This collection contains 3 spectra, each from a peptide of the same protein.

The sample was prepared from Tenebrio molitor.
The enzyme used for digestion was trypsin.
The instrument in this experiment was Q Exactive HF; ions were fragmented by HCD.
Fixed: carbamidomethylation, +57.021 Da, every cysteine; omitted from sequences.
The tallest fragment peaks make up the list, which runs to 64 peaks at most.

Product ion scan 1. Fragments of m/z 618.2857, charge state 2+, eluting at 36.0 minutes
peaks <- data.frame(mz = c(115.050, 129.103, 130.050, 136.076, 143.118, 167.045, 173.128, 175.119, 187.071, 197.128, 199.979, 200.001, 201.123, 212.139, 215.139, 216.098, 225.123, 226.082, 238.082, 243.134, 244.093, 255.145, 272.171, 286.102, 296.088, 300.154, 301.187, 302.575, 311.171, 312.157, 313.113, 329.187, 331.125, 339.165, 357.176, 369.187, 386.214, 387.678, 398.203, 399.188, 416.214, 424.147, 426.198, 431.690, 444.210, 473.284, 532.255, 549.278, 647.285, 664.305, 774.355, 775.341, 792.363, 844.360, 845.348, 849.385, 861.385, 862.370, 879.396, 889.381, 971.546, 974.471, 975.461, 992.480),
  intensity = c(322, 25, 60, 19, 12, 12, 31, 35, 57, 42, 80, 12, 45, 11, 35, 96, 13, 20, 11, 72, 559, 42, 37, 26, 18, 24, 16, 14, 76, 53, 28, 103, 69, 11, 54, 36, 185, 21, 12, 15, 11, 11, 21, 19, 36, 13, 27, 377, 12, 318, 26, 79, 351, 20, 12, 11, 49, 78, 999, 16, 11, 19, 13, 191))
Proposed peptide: GGELSQDYGGPR
Match confidence: 0.99
Alternatives: -
Assignments:
m/z 879.396: y8
m/z 244.093: b3
m/z 549.278: y5
m/z 792.363: y7
m/z 115.050: b2
m/z 664.305: y6
m/z 992.480: y9
m/z 386.214: y4
m/z 216.098: a3
m/z 775.341: y7-NH3
m/z 862.370: y8-NH3
m/z 243.134: internal-EL
m/z 331.125: internal-SQD
m/z 187.071: internal-GE
m/z 357.176: b4
m/z 861.385: y8-H2O
m/z 201.123: internal-LS
m/z 255.145: y2-NH3
m/z 272.171: y2
m/z 369.187: y4-NH3
m/z 444.210: b5
m/z 215.139: internal-EL-CO
m/z 175.119: y1
m/z 173.128: internal-LS-CO
m/z 313.113: internal-SQD-H2O
m/z 532.255: y5-NH3
m/z 774.355: y7-H2O
m/z 300.154: internal-GEL
m/z 426.198: b5-H2O
m/z 387.678: y7-H2O²⁺
m/z 226.082: b3-H2O
m/z 974.471: y9-H2O
m/z 136.076: imm. Y
m/z 431.690: y8-NH3²⁺
m/z 225.123: internal-EL-H2O
m/z 975.461: y9-NH3
m/z 416.214: a5
m/z 339.165: b4-H2O

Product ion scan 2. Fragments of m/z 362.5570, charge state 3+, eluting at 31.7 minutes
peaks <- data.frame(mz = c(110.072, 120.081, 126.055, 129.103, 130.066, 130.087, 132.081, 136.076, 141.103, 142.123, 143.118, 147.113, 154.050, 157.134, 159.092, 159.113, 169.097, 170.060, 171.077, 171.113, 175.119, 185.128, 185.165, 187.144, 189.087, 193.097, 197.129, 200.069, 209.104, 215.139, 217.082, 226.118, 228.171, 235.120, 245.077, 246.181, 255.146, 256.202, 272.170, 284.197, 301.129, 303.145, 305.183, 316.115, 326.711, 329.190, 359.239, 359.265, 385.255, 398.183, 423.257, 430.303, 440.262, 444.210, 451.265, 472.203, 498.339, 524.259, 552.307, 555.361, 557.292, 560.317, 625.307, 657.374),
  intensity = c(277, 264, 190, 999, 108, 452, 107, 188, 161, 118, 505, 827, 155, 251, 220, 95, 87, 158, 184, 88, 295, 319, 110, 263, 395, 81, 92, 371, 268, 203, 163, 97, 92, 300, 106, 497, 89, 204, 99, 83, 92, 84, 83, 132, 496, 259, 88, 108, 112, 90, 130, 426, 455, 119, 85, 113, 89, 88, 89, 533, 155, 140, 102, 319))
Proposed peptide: LKDEAVAIVK
Match confidence: 0.99
Alternatives: -
Assignments:
m/z 129.103: y1-H2O
m/z 147.113: y1
m/z 246.181: y2
m/z 130.087: y1-NH3
m/z 430.303: y4
m/z 235.120: b4-NH3²⁺
m/z 557.292: b5
m/z 359.265: y3
m/z 228.171: y2-H2O

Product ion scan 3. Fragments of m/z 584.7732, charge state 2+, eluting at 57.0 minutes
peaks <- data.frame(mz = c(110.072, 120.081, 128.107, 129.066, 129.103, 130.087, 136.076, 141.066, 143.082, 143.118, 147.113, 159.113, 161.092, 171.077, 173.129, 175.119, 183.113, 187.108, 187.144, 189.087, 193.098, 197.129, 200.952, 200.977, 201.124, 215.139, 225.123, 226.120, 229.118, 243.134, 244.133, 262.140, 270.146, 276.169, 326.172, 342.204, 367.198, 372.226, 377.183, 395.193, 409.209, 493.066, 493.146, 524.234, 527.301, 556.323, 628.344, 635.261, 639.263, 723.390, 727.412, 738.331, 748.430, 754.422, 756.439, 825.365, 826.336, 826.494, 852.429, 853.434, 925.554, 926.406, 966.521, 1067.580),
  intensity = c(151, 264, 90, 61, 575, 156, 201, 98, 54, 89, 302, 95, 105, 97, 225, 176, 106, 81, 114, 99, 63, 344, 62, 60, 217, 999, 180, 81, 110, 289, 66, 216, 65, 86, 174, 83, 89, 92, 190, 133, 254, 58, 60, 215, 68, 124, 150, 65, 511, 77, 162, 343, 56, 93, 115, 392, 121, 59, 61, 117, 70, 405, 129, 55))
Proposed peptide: ELTSVDDFDK
Match confidence: 0.99
Alternatives: -
Assignments:
m/z 215.139: a2
m/z 129.103: y1-H2O
m/z 639.263: y5
m/z 926.406: y8
m/z 825.365: y7
m/z 738.331: y6
m/z 147.113: y1
m/z 243.134: b2
m/z 120.081: imm. F
m/z 409.209: y3
m/z 262.140: y2
m/z 524.234: y4
m/z 225.123: b2-H2O
m/z 326.172: b3-H2O
m/z 130.087: y1-NH3
m/z 161.092: internal-TS-CO
m/z 189.087: internal-TS
m/z 171.077: internal-TS-H2O
m/z 159.113: internal-SV-CO
m/z 187.108: internal-SV

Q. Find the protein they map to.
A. Xaa-Pro dipeptidase (GEV33_007111, A0A8J6HBC0).